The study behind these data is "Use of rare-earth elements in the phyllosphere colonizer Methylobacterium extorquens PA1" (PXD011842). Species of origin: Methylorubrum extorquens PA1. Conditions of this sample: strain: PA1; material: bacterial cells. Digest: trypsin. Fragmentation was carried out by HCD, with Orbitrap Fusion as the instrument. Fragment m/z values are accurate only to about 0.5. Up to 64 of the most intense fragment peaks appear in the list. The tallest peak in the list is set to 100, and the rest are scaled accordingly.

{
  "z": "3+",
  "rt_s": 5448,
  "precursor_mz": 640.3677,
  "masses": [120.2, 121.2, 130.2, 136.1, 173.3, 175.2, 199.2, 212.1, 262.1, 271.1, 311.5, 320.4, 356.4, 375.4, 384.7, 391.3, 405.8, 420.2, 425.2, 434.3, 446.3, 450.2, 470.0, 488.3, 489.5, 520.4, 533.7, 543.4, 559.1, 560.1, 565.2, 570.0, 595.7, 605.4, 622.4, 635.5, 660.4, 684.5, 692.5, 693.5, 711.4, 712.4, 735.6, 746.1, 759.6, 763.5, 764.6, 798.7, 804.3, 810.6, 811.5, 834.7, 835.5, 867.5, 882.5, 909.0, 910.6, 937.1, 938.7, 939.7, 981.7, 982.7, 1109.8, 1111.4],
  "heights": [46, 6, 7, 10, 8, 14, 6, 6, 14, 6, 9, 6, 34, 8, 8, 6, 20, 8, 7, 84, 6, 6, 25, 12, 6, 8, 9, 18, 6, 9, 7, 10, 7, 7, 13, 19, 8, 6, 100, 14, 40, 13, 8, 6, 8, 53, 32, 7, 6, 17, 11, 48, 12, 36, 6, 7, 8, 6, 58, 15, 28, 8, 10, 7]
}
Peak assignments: 175.2 = y1, 262.1 = y2, 375.4 = y3, 488.3 = y4, 635.5 = y5, 692.5 = y6, 763.5 = y7, 834.7 = y8, 981.7 = y9, 1109.8 = y11, 271.1 = b5^2, 711.4 = b7, 356.4 = b7^2, 810.6 = b8, 405.8 = b8^2, 867.5 = b9, 434.3 = b9^2, 938.7 = b10, 470.0 = b10^2, 543.4 = b11^2, 622.4 = b6-H2O, 570.0 = b12-H2O^2, 120.2 = immonium F, 693.5 = y6 iso1, 712.4 = b7 iso1, 764.6 = y7 iso1, 811.5 = b8 iso1, 835.5 = y8 iso1, 939.7 = b10 iso1, 982.7 = y9 iso1
Interpretation: RSPVTVAVGAFAAGFLLSR, probability 99%
PTMs: none
Elemental formula: C88H143N25O23
Mass error: +1.3 ppm
Bond coverage: 13 of 18
Precursor neutral mass: 1918.081 Da
Residues whose order the peaks leave open: R1-T5, V6-A7